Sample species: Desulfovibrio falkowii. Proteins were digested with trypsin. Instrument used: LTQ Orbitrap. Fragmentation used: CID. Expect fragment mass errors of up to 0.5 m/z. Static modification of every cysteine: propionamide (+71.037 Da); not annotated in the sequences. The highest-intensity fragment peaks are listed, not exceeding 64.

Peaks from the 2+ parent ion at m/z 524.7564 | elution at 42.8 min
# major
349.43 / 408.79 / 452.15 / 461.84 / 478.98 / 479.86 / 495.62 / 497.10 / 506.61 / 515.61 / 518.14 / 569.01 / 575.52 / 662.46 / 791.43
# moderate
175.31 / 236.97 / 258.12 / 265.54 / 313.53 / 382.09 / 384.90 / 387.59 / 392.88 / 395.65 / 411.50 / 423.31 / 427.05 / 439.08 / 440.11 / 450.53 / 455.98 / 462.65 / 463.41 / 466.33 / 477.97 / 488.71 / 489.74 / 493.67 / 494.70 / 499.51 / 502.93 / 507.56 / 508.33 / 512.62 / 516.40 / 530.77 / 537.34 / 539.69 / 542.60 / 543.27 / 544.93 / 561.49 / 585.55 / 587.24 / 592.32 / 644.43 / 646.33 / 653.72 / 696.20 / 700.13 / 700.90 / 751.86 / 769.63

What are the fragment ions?
515.61 [precursor-H2O++], 349.43 [y_2], 791.43 [y_6], 662.46 [y_5], 575.52 [y_4], 258.12 [b_3], 175.31 [y_1], 587.24 [b_6]

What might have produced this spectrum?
{"AGEESLLCR": "99%"}

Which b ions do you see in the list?
b3 and b6.

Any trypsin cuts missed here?
No missed sites.